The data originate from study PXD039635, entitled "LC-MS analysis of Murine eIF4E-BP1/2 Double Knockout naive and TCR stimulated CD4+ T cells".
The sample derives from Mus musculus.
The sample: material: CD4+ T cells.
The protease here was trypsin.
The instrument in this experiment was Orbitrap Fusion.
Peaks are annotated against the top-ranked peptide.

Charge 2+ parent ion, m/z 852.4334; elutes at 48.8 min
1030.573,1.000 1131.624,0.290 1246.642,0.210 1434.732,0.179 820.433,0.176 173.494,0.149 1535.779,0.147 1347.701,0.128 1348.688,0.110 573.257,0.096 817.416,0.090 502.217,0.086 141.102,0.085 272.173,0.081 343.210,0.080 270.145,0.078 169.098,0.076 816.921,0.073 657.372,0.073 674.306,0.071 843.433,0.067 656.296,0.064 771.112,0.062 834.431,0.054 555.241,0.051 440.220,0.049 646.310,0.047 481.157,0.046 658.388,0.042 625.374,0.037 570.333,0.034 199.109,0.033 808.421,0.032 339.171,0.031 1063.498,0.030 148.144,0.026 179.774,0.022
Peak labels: 272.173: y2 +PR, 343.210: y3 +A, 570.333: y5 +QV, 657.372: y6 +S, 820.433: y7 +Y, 1030.573: y9 +PI, 1131.624: y10 +T, 1246.642: y11 +D, 1347.701: y12 +T, 1434.732: y13 +S, 1535.779: y14 +T, 816.921: y15++ +P, 169.098: b2 +AP, 270.145: b3 +T, 573.257: b6 +STD, 674.306: b7 +T, 339.171: b4-H2O, 440.220: b5-H2O, 555.241: b6-H2O, 656.296: b7-H2O, 141.102: a2, 646.310: a7, 843.433: p-H2O++, 199.109: PT internal, 502.217: PTSTD internal, 817.416: y15++ iso1
Best match: APTSTDTPIYSQVAPR 0.99
Modifications: none; Formula: C74H118N20O26; Error: -0.2 ppm; Bond coverage: 12 of 15; Protein: Tyrosine-protein phosphatase non-receptor type 18 (Ptpn18, Q61152); Position in protein: 372-387; Observed mass: 1702.852 Da